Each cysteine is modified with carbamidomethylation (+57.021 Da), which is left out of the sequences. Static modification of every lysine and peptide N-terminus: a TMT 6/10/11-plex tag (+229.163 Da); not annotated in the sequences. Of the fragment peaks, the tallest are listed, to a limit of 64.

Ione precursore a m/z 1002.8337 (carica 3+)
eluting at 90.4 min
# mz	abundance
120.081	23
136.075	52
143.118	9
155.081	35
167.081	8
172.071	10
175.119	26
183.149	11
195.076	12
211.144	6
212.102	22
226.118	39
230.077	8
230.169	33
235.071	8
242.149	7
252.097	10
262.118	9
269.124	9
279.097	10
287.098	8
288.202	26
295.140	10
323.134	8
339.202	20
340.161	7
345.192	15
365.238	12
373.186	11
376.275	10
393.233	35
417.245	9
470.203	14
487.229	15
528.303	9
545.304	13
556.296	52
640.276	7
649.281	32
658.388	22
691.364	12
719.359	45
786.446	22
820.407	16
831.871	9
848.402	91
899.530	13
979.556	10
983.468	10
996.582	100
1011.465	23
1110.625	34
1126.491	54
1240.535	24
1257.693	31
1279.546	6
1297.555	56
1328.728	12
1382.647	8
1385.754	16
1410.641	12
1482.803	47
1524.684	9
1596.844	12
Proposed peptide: YYYEYDNGINPGAFNPLQLQEIR (confidence 99%)
Mods: only the fixed ones | Elemental formula: C136[13C]4H201N32[15N]O41 | Bonds covered: 22 of 22 | Protein: Chorion peroxidase (Pxt, Q9VEG6) | Residues: 734-756 | Protein's organism: Drosophila melanogaster | Residues the ladder does not order: none
Peak assignments:
- Imm-F, 120.081
- Imm-Y, 136.075
- int(PG), 155.081
- int(NG), 172.071
- y_1, 175.119
- int(PL-CO), 183.149
- int(PL), 211.144
- int(NP), 212.102
- int(PGA), 226.118
- int(DN), 230.077
- intact tag, 230.169
- int(LQ), 242.149
- int(FN), 262.118
- int(NPG), 269.124
- int(YD), 279.097
- int(DNG), 287.098
- y_2, 288.202
- int(PLQ), 339.202
- int(NPGA), 340.161
- a_1, 365.238
- int(PGAF), 373.186
- b_1, 393.233
- y_3, 417.245
- int(PGAFN), 487.229
- a_2, 528.303
- y_4, 545.304
- b_2, 556.296
- y_5, 658.388
- a_3, 691.364
- b_3, 719.359
- y_6, 786.446
- a_4, 820.407
- b_4, 848.402
- y_7, 899.530
- y_8-NH3, 979.556
- a_5, 983.468
- y_8, 996.582
- b_5, 1011.465
- y_9, 1110.625
- b_6, 1126.491
- b_7, 1240.535
- y_10, 1257.693
- b_8-H2O, 1279.546
- b_8, 1297.555
- y_11, 1328.728
- a_9, 1382.647
- y_12, 1385.754
- b_9, 1410.641
- y_13, 1482.803
- b_10, 1524.684
- y_14, 1596.844

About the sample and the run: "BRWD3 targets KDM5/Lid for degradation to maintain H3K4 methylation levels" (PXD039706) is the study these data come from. The sample is from Drosophila melanogaster. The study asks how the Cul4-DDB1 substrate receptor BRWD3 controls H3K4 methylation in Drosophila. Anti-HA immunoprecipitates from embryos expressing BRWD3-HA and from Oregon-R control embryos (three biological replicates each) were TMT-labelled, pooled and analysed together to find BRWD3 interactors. Conditions of this sample: material: embryos; time: 18-24 h after egg laying; extract: anti-HA immunoprecipitation; mixed conditions: BRWD3-HA IP and Oregon-R control IP, 3 replicates each. The digestion used trypsin. Recorded with HCD fragmentation (instrument: Orbitrap Fusion).